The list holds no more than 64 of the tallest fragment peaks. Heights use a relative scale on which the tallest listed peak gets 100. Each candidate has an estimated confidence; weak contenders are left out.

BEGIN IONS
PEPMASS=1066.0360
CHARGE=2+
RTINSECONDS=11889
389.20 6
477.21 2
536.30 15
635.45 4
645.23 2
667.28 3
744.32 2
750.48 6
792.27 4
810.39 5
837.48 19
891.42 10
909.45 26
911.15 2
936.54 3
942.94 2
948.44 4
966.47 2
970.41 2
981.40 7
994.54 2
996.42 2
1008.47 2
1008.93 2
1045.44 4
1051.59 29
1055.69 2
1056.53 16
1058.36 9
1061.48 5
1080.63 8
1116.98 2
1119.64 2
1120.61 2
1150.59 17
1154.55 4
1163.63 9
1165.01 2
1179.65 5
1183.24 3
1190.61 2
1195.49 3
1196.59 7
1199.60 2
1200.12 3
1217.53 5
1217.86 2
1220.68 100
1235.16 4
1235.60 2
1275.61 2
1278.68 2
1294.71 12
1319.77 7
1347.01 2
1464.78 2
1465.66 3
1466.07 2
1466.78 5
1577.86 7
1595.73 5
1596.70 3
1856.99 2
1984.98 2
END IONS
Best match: DNPGGLLNEAVDVSDVFLEK (confidence 99%)
PTMs: none | Molecular formula: C93H147N23O34 | Monoisotopic mass: 2130.0481 Da | Error: +4.4 ppm | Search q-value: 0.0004
Assignments: 389.20 (y3) | 536.30 (y4 or b6-H2O) | 635.45 (y5) | 667.28 (b7) | 750.48 (y6) | 837.48 (y7) | 936.54 (y8) | 981.40 (b10) | 1051.59 (y9) | 1056.53 (p-H2O++) | 1080.63 (b11) | 1150.59 (y10) | 1195.49 (b12) | 1294.71 (b13) | 1595.73 (b16) | 1596.70 (b16 13C) | 1984.98 (b19)

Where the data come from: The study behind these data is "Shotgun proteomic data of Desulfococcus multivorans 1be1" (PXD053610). The sample was sourced from Desulfococcus multivorans DSM 2059. Cell pellets lysed in urea/thiourea buffer, reduced (DTT), alkylated (iodoacetamide), trypsin in-solution digest; nanoLC trap-column with 25 cm C18, 240-min gradient; captive spray ESI, amaZon speed ETD ion trap, positive mode, top-20 MS/MS. Conditions of this sample: strain: 1be1 (DSM 2059); material: cells; extract: whole-cell lysate, tryptic digest (soluble proteins, shotgun). Peptides were generated by digestion with trypsin. The mass spectrometer used for acquisition was Bruker Daltonics amaZon series. The fragment scans are low resolution (about ±0.5 m/z).